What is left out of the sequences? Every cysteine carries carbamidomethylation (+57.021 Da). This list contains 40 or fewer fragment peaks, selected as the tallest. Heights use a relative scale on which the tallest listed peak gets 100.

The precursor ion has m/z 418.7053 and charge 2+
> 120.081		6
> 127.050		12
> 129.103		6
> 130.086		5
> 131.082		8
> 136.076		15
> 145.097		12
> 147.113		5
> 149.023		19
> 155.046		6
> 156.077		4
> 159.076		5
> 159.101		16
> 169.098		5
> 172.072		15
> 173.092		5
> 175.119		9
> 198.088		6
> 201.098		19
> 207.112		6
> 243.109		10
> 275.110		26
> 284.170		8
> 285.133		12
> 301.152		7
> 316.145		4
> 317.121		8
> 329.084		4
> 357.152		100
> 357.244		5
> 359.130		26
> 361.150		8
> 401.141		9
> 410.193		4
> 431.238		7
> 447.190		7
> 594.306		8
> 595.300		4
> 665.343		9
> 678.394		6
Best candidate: GNAYFHK, very strong
Modified residues: none
Theoretical neutral mass: 835.3977 Da
Precursor mass error: -2.0 ppm
Explained intensity: 23%
Bond coverage: 5 of 6
Protein match: pectinesterase (AO090020000404, Q2U4C1)
Position in protein: 208-214
Organism: Aspergillus oryzae
Neutral mass: 835.396 Da
Peptide ends: one end was not made by the enzyme
Annotation:
147.113  y1
284.170  y2
431.238  y3
594.306  y4
665.343  y5
172.072  b2
243.109  b3
129.103  y1-H2O
130.086  y1-NH3
155.046  b2-NH3
410.193  p-NH3++
120.081  Imm-F
136.076  Imm-Y

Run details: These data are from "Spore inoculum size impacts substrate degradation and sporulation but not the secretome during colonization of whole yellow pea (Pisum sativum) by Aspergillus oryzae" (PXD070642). Species listed for the study: Lathyrus oleraceus and Aspergillus oryzae RIB40. Sample details: material: aqueous extract of colonized pea; time: 7 days; medium: whole yellow pea (solid-state fermentation). For digestion, trypsin was used. Mass spectrometer: Orbitrap Exploris 480.